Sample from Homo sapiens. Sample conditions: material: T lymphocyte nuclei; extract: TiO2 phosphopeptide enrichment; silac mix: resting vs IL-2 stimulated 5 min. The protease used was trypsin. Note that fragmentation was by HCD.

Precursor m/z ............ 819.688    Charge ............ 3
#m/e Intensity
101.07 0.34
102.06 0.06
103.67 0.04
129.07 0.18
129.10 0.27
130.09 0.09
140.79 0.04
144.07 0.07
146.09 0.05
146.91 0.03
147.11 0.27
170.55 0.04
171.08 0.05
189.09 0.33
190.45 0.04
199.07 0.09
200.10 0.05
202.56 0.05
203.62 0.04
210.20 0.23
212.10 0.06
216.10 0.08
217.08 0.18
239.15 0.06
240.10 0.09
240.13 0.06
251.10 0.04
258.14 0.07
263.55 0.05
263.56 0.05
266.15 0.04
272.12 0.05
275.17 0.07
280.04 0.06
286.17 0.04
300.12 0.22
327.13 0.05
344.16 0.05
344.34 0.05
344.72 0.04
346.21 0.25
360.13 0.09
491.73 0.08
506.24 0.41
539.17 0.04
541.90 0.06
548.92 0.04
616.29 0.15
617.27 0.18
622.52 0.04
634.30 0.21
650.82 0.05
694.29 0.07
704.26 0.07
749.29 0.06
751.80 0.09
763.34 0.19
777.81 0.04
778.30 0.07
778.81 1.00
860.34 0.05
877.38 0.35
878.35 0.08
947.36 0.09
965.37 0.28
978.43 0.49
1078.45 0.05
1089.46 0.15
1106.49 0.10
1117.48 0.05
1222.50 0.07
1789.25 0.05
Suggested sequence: DTTSDKDDSLGSQQTNEQC[Carbamidomethyl]AQK with an M+1 precursor
Probability: 90%
Intensity explained: 59%
Bonds covered: 14 of 21
Species: Homo sapiens
Observed mass: 2456.042 Da (M+1 peak)
Order not fixed by the main ion series: D1-T2, T3-D8, G11-S12
Peak assignments:
m/z 147.11: y1
m/z 275.17: y2
m/z 346.21: y3
m/z 506.24: y4
m/z 634.30: y5
m/z 763.34: y6
m/z 877.38: y7
m/z 978.43: y8
m/z 1106.49: y9
m/z 217.08: b2
m/z 878.35: b8
m/z 965.37: b9
m/z 1078.45: b10
m/z 1222.50: b12
m/z 129.10: y1-H2O
m/z 130.09: y1-NH3
m/z 258.14: y2-NH3
m/z 617.27: y5-NH3
m/z 1089.46: y9-NH3
m/z 199.07: b2-H2O
m/z 300.12: b3-H2O
m/z 947.36: b9-H2O
m/z 189.09: a2
m/z 200.10: internal AQ
m/z 216.10: internal SQ
m/z 344.16: internal SQQ
m/z 360.13: internal QC[Carbamidomethyl]A
m/z 101.07: Imm-Q
m/z 102.06: Imm-E